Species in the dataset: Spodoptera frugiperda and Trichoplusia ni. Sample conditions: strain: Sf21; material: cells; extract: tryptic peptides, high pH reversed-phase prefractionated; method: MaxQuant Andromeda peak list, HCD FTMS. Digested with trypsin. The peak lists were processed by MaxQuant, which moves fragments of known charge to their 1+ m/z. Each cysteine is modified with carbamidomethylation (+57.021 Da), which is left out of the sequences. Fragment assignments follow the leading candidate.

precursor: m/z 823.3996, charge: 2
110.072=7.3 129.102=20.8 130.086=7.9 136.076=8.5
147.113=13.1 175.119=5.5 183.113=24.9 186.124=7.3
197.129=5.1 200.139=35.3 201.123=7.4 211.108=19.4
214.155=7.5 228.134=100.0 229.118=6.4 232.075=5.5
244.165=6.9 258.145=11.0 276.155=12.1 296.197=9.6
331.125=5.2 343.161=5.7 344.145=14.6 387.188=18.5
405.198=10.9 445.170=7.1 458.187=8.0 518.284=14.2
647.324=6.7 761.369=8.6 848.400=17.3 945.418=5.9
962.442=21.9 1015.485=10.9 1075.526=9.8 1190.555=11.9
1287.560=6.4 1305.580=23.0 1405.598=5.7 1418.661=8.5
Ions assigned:
147.113 y1
276.155 y2
405.198 y3
518.284 y4
647.324 y5
761.369 y6
848.400 y7
962.442 y8
1075.526 y9
1190.555 y10
1305.580 y11
1418.661 y12
228.134 b2
129.102 y1-H2O
130.086 y1-NH3
258.145 y2-H2O
387.188 y3-H2O
945.418 y8-NH3
1287.560 y11-H2O
211.108 b2-NH3
200.139 a2
201.123 internal ID-CO
229.118 internal ID
331.125 internal SNE
343.161 internal NID
344.145 internal IDD
445.170 internal NSNE
458.187 internal NIDD
Sequence: INIDDLNSNEIEEK
Confidence: almost certain
Modified residues: none
Elemental formula: C68H112N18O29
Monoisotopic mass: 1644.7843 Da
Precursor mass error: +0.2 ppm
Cleavages seen: 12 of 13
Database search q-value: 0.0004
Neutral mass: 1644.785 Da